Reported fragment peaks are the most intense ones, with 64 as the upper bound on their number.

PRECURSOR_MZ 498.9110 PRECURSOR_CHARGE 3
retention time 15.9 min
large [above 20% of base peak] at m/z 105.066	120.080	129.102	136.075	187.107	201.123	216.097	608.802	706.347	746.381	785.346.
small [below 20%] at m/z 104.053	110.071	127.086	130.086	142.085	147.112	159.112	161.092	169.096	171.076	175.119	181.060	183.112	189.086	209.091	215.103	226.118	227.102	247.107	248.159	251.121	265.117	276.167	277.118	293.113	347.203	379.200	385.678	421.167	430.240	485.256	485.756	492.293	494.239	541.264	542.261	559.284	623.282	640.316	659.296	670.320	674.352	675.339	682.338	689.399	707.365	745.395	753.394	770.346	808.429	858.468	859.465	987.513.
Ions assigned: 104.053 [immonium M], 120.080 [immonium F], 175.119 [y1], 251.121 [a2], 276.167 [y2], 608.802 [y13^2], 682.338 [y14^2], 987.513 [y10-H2O]
Suggested sequence: MFGGPGTGSRPSSTR
Estimated confidence: very likely
Formula: C61H99N21O21S | Monoisotopic mass: 1493.7045 Da | Precursor error: +4.4 ppm | Intensity explained: 14% | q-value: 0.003 | Protein: Vimentin (VIM, A0A8C0N8E3) | Position in protein: 14-28 | Measured neutral mass: 1493.711 Da

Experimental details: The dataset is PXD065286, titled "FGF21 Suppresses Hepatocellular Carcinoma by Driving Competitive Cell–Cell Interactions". Organism(s): Canis lupus familiaris. The proteins had been digested by trypsin. The measurements were made on Q Exactive.